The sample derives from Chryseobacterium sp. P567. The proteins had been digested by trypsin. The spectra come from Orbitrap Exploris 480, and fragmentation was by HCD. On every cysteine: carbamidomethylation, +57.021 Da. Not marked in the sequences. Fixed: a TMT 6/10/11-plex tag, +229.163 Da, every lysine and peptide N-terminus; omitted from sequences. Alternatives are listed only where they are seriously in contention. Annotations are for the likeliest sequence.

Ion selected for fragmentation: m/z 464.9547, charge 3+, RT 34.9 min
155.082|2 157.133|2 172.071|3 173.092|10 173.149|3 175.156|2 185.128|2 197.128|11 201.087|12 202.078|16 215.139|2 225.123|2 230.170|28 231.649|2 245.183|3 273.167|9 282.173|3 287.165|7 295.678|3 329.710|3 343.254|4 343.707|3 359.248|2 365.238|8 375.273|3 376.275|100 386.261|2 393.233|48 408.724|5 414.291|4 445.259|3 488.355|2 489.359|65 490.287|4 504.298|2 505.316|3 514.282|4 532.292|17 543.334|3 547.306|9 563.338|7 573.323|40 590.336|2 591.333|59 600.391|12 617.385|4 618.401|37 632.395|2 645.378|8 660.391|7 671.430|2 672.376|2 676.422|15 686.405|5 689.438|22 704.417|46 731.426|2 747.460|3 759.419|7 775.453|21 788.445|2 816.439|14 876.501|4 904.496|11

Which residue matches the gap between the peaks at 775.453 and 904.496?
That is a gap of 129.043, so it matches glutamate (E) (residue mass 129.043).

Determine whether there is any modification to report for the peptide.
No, none.

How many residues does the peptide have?
Its length is 8 residues.

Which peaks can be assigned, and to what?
[(157.133, "LA-CO internal"), (173.092, "AE-CO internal"), (185.128, "LA internal"), (197.128, "TL-H2O internal"), (201.087, "AE internal"), (215.139, "TL internal"), (230.170, "intact tag"), (245.183, "y2²⁺"), (359.248, "y1-NH3"), (365.238, "a1"), (376.275, "y1"), (393.233, "b1"), (489.359, "y2"), (490.287, "b2"), (563.338, "a3"), (573.323, "b3-H2O"), (591.333, "b3"), (600.391, "y3-H2O"), (618.401, "y3"), (671.430, "y4-H2O"), (676.422, "a4"), (686.405, "b4-H2O"), (689.438, "y4"), (704.417, "b4"), (747.460, "a5"), (775.453, "b5"), (876.501, "a6"), (904.496, "b6")]

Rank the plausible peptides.
YPTLAELK
Chance of being right: 99%

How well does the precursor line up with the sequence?
Using the theoretical m/z of 464.9549, one obtains an error of -0.5 ppm.

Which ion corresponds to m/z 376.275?
mz=376.275; ion=y1; description=the last residue (K), charge 1+

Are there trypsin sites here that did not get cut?
No, none.

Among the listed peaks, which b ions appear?
b1, b2, b3, b4, b5 and b6.